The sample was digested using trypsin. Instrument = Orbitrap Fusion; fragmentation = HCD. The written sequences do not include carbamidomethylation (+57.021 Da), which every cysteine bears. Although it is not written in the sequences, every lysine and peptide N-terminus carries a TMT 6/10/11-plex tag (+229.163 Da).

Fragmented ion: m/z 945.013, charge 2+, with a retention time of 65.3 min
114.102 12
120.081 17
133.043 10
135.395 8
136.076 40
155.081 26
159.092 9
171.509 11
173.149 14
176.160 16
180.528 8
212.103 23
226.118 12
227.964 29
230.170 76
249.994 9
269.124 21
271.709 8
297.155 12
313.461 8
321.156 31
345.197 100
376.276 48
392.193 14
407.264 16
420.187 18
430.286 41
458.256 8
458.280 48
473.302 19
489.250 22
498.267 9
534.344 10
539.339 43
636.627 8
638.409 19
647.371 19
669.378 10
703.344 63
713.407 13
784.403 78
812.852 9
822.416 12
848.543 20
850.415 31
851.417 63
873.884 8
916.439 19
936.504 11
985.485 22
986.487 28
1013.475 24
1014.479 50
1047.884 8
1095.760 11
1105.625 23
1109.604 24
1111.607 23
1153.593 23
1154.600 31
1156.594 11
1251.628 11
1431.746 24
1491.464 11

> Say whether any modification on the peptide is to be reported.
No, nothing to report.

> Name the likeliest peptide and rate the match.
* DLPNDCPPLVYK (99%)

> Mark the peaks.
345.197 is b(1), 784.403 is b(5), 230.170 is tag ion, 376.276 is y(1), 458.280 is b(2), 539.339 is y(2), 430.286 is a(2), 136.076 is Y immonium, 1431.746 is y(10), 1105.625 is y(7), 848.543 is y(5), 638.409 is y(3), 473.302 is y(6)²⁺, 407.264 is internal-PPLV, 1251.628 is b(9), 936.504 is p-NH3²⁺, 669.378 is b(4), 133.043 is C(cam) immonium

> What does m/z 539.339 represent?
The ion observed at m/z 539.339 is y(2). It represents the last 2 residues (YK), charge 1+.

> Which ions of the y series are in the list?
y1, y2, y3, y5, y6, y7 and y10.

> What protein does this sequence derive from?
Neurochondrin homolog (Neurochondrin, Q9VI25), residues 65 to 76 (shared; other genes: 1).